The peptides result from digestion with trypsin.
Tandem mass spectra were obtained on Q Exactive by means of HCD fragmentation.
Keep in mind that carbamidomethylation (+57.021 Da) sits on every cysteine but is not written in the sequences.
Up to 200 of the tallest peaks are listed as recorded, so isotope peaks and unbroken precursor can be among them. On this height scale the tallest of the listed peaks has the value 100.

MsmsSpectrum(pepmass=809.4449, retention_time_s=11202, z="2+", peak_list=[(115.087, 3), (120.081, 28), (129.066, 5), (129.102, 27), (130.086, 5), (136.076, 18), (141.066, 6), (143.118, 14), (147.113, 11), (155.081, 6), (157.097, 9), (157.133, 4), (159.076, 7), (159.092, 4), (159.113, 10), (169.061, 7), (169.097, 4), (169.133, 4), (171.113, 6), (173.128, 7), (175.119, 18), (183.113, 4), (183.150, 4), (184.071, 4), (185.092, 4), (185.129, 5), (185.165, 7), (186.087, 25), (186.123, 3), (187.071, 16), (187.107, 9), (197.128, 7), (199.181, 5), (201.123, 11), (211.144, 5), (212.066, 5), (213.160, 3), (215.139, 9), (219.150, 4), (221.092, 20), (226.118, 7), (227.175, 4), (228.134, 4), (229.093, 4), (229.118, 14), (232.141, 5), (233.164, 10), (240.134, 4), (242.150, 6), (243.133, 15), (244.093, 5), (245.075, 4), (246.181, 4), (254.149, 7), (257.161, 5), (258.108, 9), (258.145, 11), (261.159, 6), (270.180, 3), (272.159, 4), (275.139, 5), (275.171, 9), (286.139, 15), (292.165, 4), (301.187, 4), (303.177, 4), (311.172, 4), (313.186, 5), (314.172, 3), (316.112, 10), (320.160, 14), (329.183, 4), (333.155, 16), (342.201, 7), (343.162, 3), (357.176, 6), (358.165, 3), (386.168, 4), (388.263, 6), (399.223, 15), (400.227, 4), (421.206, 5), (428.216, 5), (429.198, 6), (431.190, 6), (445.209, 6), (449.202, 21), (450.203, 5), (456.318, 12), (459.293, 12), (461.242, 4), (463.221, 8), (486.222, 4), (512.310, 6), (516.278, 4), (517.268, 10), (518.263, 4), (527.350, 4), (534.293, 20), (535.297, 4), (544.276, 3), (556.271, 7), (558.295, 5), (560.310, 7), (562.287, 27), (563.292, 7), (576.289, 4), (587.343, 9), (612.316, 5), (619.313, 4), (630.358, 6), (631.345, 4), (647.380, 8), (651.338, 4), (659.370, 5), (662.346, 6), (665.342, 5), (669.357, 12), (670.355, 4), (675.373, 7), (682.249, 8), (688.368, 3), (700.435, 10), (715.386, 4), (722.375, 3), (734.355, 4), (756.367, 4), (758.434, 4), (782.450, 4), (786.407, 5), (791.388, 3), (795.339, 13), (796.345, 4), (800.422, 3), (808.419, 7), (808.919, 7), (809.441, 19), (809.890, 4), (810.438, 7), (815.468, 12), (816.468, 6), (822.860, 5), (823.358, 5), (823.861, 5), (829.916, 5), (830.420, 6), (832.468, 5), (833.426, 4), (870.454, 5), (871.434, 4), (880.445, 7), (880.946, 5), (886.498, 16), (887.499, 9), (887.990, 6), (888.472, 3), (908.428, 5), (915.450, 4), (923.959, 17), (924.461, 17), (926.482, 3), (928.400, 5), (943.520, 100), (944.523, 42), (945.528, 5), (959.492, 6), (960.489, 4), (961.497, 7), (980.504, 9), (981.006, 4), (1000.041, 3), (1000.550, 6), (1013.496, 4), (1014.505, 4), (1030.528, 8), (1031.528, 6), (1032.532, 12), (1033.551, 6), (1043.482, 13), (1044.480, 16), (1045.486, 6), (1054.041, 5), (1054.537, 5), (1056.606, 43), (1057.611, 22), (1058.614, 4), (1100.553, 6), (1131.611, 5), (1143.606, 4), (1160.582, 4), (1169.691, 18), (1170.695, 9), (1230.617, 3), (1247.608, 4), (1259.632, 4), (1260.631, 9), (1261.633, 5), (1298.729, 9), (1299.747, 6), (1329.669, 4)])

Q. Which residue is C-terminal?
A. K = lysine.

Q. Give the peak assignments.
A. 147.113 = y(1), 275.171 = y(2), 459.293 = y(4), 587.343 = y(5), 700.435 = y(6), 815.468 = y(7), 886.498 = y(8), 943.520 = y(9), 1056.606 = y(10), 1169.691 = y(11), 1298.729 = y(12), 221.092 = b(2), 320.160 = b(3), 449.202 = b(4), 562.287 = b(5), 675.373 = b(6), 129.102 = y(1)-H2O, 130.086 = y(1)-NH3, 257.161 = y(2)-H2O, 258.145 = y(2)-NH3, 431.190 = b(4)-H2O, 544.276 = b(5)-H2O, 292.165 = a(3), 421.206 = a(4), 534.293 = a(5), 647.380 = a(6), 809.441 = parent(2+), 242.150 = int(IGA), 244.093 = int(GAD), 286.139 = int(GVE), 313.186 = int(LQA), 342.201 = int(VEL), 399.223 = int(GVEL), 428.216 = int(ADLQ), 136.076 = Imm-Y, 400.227 = int(GVEL) 13C, 450.203 = b(4) 13C, 535.297 = a(5) 13C, 563.292 = b(5) 13C, 816.468 = y(7) 13C, 887.499 = y(8) 13C, 944.523 = y(9) 13C, 945.528 = y(9) 13C2, 1057.611 = y(10) 13C, 1058.614 = y(10) 13C2, 1170.695 = y(11) 13C

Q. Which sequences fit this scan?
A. YGVELIGADLQAIQK
Est. probability: 99%
Alternatives: -
Probably co-isolated: ADAVEVAEAVSSAELR/2 at m/z 808.91, with 175.119 = y(1), 187.071 = b(2), 258.108 = b(3), 357.176 = b(4), 486.222 = b(5), 662.346 = y(6), 961.497 = y(9), 1032.532 = y(10)